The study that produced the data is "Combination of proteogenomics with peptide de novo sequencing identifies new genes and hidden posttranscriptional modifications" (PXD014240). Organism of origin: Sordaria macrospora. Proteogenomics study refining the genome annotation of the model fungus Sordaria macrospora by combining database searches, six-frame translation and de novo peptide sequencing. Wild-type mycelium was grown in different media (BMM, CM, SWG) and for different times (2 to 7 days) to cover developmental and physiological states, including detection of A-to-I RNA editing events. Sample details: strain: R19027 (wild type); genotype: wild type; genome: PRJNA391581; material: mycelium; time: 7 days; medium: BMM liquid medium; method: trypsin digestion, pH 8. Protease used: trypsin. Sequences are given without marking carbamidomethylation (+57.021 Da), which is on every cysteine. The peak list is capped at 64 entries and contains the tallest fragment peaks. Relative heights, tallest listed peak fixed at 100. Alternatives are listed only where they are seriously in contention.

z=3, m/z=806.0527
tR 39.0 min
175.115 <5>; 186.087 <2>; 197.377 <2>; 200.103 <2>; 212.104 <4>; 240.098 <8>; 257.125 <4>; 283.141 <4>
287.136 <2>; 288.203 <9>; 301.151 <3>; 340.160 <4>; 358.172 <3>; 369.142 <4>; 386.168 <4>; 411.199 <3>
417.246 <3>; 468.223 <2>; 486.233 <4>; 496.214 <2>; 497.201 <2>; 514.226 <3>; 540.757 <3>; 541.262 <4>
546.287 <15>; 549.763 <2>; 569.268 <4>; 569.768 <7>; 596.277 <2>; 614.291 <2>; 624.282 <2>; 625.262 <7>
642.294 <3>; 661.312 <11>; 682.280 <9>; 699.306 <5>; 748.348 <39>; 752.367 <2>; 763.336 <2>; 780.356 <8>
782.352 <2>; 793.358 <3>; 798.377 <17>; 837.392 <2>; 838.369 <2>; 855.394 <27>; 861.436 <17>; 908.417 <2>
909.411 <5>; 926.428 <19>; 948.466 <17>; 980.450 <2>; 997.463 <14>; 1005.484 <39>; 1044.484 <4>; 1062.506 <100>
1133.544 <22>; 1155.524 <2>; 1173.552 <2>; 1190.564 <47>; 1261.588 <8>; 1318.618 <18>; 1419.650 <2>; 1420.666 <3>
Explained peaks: 288.203: y2, 417.246: y3, 546.287: y4, 661.312: y5, 748.348: y6, 861.436: y7, 948.466: y8, 1005.484: y9, 1062.506: y10, 1133.544: y11, 1190.564: y12, 1261.588: y13, 1318.618: y14, 257.125: b2, 386.168: b3, 514.226: b4, 699.306: b6, 798.377: b7, 855.394: b8, 926.428: b9, 997.463: b10, 1155.524: b12, 1044.484: y10-H2O, 1173.552: y12-NH3, 240.098: b2-NH3, 369.142: b3-NH3, 496.214: b4-H2O, 497.201: b4-NH3, 624.282: b5-H2O, 625.262: b5-NH3, 682.280: b6-NH3, 780.356: b7-H2O, 837.392: b8-H2O, 838.369: b8-NH3, 908.417: b9-H2O, 909.411: b9-NH3, 980.450: b10-NH3, 358.172: a3, 486.233: a4, 186.087: internal QG, 200.103: internal GAA, 287.136: internal TGAG, 301.151: internal GAAT
Call: QQEQQGVGAATGAGAGGSLSDEELR [99%]
PTMs: none
Elemental formula: C96H158N32O41
Calculated monoisotopic mass: 2415.1262 Da
Precursor error: +4.2 ppm
Backbone bonds with an ion: 21 of 24
From protein: Uncharacterized protein (SMACR_02808, A0A8S8ZZA8)
Residues: 190-214
Species: Sordaria macrospora
Measured neutral mass: 2415.136 Da
Order taken from the database: Q5-G6, L24-R25